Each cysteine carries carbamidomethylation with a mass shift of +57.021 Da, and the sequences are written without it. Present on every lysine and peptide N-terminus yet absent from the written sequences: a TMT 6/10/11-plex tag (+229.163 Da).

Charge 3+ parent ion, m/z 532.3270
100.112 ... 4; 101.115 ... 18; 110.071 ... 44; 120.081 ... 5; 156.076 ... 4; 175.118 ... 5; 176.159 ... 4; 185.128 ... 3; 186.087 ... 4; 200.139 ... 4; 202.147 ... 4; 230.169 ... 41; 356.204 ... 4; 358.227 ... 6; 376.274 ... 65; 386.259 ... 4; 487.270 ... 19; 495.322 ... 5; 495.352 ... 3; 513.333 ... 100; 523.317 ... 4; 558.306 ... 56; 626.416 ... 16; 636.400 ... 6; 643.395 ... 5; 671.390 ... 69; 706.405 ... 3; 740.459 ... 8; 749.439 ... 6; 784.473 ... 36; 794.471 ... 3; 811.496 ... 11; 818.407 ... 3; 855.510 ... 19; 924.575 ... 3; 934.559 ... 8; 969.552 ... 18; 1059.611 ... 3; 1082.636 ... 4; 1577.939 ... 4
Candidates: {"QEAILANLHK": "99%"}
PTMs: only the fixed ones; Calculated monoisotopic mass: 1593.9608 Da; Precursor mass error: -1.0 ppm; Intensity explained: 85%; Cleavages seen: 9 of 9; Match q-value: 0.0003; Order not fixed by the main ion series: none
Assigned peaks: {"376.274": "y1", "513.333": "y2", "626.416": "y3", "740.459": "y4", "811.496": "y5", "924.575": "y6", "358.227": "b1", "487.270": "b2", "558.306": "b3", "671.390": "b4", "784.473": "b5", "855.510": "b6", "969.552": "b7", "1082.636": "b8", "495.322": "y2-18", "794.471": "y5-17", "643.395": "a4", "185.128": "internal-AI", "186.087": "internal-AN", "110.071": "imm(H)", "230.169": "tag ion"}

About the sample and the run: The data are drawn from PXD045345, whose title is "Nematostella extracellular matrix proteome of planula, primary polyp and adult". The material is from Nematostella vectensis. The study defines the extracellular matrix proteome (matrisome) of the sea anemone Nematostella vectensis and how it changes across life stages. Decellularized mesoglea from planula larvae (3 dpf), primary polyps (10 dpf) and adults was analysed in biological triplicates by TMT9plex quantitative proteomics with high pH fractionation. Recorded for this sample: material: decellularized mesoglea (extracellular matrix). Enzyme used for proteolysis: trypsin. The instrument was Q Exactive.